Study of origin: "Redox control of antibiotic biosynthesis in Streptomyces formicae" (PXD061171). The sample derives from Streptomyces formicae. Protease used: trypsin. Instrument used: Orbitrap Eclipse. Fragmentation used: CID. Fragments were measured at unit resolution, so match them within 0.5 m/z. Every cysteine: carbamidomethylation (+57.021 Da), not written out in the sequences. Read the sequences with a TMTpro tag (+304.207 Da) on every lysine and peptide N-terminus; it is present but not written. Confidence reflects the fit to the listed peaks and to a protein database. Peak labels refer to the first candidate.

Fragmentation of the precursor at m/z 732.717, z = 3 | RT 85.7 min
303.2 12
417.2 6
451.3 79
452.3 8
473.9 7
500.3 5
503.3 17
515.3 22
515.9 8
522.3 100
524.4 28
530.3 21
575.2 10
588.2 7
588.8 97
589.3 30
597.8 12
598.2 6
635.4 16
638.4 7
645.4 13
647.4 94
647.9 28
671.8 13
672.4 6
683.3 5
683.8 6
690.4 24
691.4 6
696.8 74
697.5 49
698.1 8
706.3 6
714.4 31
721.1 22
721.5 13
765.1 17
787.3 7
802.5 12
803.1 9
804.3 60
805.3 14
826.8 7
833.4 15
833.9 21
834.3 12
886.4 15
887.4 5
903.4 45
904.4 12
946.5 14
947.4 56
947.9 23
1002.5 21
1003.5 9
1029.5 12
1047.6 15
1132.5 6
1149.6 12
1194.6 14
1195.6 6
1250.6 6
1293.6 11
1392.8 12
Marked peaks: 303.2 y_2, 473.9 b_6++, 524.4 b_7++, 530.3 y_4, 575.2 y_9++, 588.8 b_8-H2O++, 597.8 b_8++, 638.4 b_9-H2O++, 647.4 b_9++, 672.4 y_5-H2O, 690.4 y_5, 696.8 b_10++, 787.3 y_6-NH3, 804.3 y_6, 805.3 y_6 iso1, 833.4 b_5, 833.9 b_12++, 886.4 y_7-NH3, 887.4 y_7-NH3 iso1, 903.4 y_7, 904.4 y_7 iso1, 946.5 b_6, 947.4 b_14++, 1002.5 y_8, 1003.5 y_8 iso1, 1029.5 b_7-H2O, 1047.6 b_7, 1132.5 y_9-NH3, 1149.6 y_9, 1194.6 b_8, 1195.6 b_8 iso1, 1250.6 y_10, 1293.6 b_9, 1392.8 b_10
Proposed sequence: EGLDNLTFVVNCNLQR
Estimated confidence: 99%
PTMs: only the fixed ones | Monoisotopic mass: 2195.1329 Da | Explained intensity: 57% | Stretches of unproven order: E1-N5, N13-L14, Q15-R16